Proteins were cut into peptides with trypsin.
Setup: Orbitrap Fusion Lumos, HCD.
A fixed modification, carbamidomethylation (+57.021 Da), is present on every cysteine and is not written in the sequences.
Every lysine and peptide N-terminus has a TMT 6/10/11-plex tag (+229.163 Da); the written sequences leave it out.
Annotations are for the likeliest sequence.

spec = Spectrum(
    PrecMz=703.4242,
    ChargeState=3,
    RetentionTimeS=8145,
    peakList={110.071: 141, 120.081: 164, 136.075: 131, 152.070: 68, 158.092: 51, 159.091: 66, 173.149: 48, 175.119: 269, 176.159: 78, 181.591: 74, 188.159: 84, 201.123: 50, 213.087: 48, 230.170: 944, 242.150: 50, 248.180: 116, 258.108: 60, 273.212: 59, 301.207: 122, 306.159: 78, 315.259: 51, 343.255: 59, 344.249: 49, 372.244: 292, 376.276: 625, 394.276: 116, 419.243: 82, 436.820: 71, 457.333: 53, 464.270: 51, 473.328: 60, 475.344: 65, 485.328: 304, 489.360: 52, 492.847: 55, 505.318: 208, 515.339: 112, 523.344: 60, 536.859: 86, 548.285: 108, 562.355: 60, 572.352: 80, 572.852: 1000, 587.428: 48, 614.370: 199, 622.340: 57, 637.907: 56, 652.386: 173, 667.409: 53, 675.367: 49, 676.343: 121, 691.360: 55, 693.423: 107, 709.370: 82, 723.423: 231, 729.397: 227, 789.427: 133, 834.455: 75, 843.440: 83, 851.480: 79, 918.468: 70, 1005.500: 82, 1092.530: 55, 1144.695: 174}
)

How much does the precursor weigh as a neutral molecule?
It is 2107.251 Da, since (m/z − 1.00728) × 3 gives that value.

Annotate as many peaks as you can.
immonium F (120.081); cleaved tag (230.170); y1 (376.276); b3++ (394.276); y2 (505.318); b5++ (515.339); b6++ (572.852); b1 (587.428); y3 (652.386); b8++ (693.423); y4 (723.423); y5-NH3 (834.455); y5 (851.480); b6 (1144.695)

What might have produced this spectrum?
KISLEDIQAFEK (99%)

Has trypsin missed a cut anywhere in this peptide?
The sequence shows 1: after K1.

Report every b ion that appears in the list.
b1, b3, b5, b6 and b8.

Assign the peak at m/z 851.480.
The ion y5 gives the peak at m/z 851.480; it corresponds to the last 5 residues (QAFEK), charge 1+.